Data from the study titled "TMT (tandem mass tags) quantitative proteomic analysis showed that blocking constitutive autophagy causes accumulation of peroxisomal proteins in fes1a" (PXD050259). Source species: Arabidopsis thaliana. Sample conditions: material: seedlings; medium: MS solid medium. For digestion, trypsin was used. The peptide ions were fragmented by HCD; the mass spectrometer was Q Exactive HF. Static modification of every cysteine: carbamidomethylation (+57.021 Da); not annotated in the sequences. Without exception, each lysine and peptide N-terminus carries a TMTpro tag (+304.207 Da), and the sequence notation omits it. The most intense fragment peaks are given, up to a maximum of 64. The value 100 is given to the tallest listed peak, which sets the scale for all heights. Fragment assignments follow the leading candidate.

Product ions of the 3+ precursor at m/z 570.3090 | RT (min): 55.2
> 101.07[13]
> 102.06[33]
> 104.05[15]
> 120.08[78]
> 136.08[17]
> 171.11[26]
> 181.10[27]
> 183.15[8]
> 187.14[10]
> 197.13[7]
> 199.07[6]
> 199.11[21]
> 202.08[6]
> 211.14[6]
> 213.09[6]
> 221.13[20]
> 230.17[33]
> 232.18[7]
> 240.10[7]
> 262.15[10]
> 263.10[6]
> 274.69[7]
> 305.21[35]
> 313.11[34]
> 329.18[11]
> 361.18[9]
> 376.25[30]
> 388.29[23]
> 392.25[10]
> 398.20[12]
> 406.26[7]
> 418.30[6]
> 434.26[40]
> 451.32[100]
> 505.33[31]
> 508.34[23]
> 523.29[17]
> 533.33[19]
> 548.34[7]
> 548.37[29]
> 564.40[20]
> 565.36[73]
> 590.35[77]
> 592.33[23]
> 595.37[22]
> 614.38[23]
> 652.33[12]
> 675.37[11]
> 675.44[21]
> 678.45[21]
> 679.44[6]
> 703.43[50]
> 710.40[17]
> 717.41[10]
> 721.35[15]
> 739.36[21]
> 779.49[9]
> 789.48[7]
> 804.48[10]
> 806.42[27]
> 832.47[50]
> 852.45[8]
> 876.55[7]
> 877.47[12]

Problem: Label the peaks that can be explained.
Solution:
y_1+	451.32
imm(F)	120.08
whole tag	305.21
imm(E)	102.06
b_1+	376.25
y_2+	508.34
y_3+	595.37
b_4+	739.36
b_2+	523.29
y_4+	710.40
imm(M)	104.05
b_4-H2O+	721.35
b_3+	652.33
b_4-CH4SO+	675.37
b_5+	852.45

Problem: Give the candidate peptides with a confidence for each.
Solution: AM(+15.99)ESLFDSGK
Probability: 0.99
Another precursor seems to contribute: EVGLEPTINK, charge 3, m/z 570.01; its peaks: b_2+ 533.33, y_2+ 565.36, b_3+ 590.35, y_3+ 678.45, b_4+ 703.43, y_4+ 779.49, b_5+ 832.47, y_5+ 876.55